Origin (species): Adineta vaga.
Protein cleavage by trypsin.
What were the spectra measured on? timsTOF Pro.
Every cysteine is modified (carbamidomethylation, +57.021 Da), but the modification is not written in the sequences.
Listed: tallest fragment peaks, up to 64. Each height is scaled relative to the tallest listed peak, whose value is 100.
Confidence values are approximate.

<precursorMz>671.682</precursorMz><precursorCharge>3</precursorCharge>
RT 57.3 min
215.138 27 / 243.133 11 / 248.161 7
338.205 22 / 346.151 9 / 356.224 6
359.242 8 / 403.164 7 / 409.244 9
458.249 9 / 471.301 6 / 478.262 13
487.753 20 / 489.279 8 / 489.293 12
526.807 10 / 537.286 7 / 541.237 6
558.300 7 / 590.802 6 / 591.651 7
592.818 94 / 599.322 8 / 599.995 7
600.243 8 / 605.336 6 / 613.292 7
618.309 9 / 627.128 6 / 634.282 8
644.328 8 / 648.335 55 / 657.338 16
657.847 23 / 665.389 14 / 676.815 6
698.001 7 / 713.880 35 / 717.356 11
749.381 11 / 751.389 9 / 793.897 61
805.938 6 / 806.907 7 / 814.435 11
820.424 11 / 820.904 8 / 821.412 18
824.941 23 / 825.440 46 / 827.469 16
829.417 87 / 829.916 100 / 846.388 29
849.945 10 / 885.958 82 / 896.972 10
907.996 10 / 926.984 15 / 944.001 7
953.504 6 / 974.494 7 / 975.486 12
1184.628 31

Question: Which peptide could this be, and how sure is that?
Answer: {"EILACIEPIKENDEAIR": "99%"}

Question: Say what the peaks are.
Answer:
y10++ 592.818
b7+ 829.417
y15++ 885.958
y13++ 793.897
y11-H2O++ 648.335
y12++ 713.880
y10+ 1184.628
y7+ 846.388
a2+ 215.138
b3-H2O+ 338.205
y8++ 487.753
y11++ 657.338
b2+ 243.133
y6+ 717.356
y14-H2O++ 820.424
b4-H2O+ 409.244
y14-NH3++ 820.904
y3+ 359.242
int(CIE) 403.164
y8+ 974.494
b3+ 356.224

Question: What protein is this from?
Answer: methylenetetrahydrofolate reductase (NADPH) (VCS650_LOCUS34287, A0A815I3B1, Adineta steineri), residues 407 to 423 (shared; other genes: 4).

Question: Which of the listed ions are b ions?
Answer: b2, b3 and b7.

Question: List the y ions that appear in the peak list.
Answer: y3, y6, y7, y8, y10, y11, y12, y13 and y15.